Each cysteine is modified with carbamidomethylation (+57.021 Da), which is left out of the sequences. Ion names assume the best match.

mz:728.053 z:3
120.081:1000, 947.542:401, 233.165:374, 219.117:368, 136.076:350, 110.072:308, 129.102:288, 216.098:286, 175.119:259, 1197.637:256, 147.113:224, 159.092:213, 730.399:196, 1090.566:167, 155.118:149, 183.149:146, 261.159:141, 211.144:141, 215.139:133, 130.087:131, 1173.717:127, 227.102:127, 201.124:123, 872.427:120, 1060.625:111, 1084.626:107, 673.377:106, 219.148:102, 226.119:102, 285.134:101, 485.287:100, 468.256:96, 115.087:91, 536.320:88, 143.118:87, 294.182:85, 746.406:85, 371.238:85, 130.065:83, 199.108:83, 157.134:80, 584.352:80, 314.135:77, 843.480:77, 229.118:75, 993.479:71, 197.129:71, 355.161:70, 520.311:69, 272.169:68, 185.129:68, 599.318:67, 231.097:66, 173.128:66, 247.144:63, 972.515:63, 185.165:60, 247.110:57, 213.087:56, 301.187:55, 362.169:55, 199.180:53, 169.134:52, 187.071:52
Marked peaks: 175.12 (y1), 536.32 (y4), 673.38 (y5), 730.40 (y6), 843.48 (y7), 972.52 (y8), 1197.64 (y10), 599.32 (y10++), 211.14 (b2), 872.43 (b7), 371.24 (y3-H2O), 183.15 (a2), 355.16 (internal PQE), 110.07 (Imm-H), 120.08 (Imm-F)
Possible identities:
#1 LPETFHFLPQEIGHFITR [almost certain]
Modifications: none | Chemical formula: C104H152N26O26 | Calculated monoisotopic mass: 2181.1371 Da | Explained intensity: 33% | Bond coverage: 9 of 17 | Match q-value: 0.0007 | Observed mass: 2181.137 Da | Order not shown by the fragments: L1-P2, E3-F7, P9-Q10, F15-T17

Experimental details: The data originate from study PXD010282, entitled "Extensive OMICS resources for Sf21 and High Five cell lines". The study covers Spodoptera frugiperda and Trichoplusia ni. Sample details: strain: Sf21; material: cells; extract: tryptic peptides, high pH reversed-phase prefractionated; method: MaxQuant Andromeda peak list, HCD FTMS. Enzyme used for proteolysis: trypsin. Where isotope peaks gave a fragment's charge, it was converted to its singly charged m/z.